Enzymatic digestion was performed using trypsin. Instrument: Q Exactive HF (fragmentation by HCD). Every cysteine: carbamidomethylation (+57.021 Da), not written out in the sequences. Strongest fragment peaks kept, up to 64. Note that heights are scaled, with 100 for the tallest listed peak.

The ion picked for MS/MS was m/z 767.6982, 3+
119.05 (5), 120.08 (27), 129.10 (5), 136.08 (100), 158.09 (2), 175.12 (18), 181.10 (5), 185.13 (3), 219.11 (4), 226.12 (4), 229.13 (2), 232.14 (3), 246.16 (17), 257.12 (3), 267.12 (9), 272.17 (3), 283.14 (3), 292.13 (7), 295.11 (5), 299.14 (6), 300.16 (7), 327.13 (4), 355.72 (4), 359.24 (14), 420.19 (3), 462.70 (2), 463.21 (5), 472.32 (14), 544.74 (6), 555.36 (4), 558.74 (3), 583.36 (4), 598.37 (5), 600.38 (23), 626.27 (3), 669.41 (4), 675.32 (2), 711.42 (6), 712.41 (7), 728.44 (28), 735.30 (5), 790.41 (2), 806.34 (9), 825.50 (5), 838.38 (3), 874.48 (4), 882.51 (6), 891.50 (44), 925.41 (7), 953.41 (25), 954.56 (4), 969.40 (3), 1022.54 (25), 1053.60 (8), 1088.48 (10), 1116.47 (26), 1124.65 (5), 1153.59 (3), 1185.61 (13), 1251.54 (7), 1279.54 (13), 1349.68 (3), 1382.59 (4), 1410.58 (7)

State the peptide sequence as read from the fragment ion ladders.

The precursor, m/z 767.6982 with charge state 3+, has neutral mass 2300.073 Da.

For the y series, read from the C-terminus and start from water plus a proton (19.018):
y1 175.12: +156.10 = R
y2 246.16: +71.04 = A
y3 359.24: +113.08 = L/I
y4 472.32: +113.08 = L/I
y5 600.38: +128.06 = Q
y6 728.44: +128.06 = Q
y7 891.50: +163.06 = Y
y8 1022.54: +131.04 = M
y9 1185.61: +163.07 = Y
MH+ minus the last y ion: 1115.47 = a stretch of undetermined residues

b ladder as read from the N-terminus, with a proton (1.007) as the base:
b 735.30: +734.29 = a stretch of undetermined residues
b 806.34: +71.04 = A
b 953.41: +147.07 = F
b 1116.47: +163.06 = Y
b 1279.54: +163.07 = Y
b 1410.58: +131.04 = M

Reading, N- to C-terminus: (734.29 Da)AFYYMYQQLLAR (unresolved stretches are given as masses). Leu and Ile weigh the same, so both are written L.

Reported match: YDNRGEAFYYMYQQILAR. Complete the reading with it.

734.29 = YDNRGE (calculated 734.298)
The whole peptide comes to 2300.068 Da, against 2300.073 measured.

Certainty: 0.99
Peak annotations:
immonium F	120.08
immonium Y	136.08
y1-NH3	158.09
y1	175.12
internal-LA	185.13
internal-AF	219.11
y2-NH3	229.13
y2	246.16
internal-QQ	257.12
internal-YM-CO	267.12
internal-YQ	292.13
internal-YM	295.11
internal-YY-CO	299.14
internal-YY	327.13
y3	359.24
internal-YQQ	420.19
y4	472.32
b9^2	558.74
y5-NH3	583.36
y5	600.38
y6-NH3	711.42
y6	728.44
b6	735.30
b7	806.34
y7-NH3	874.48
y7	891.50
a8	925.41
b8	953.41
y8	1022.54
a9	1088.48
b9	1116.47
y9	1185.61
a10	1251.54
b10	1279.54
a11	1382.59
b11	1410.58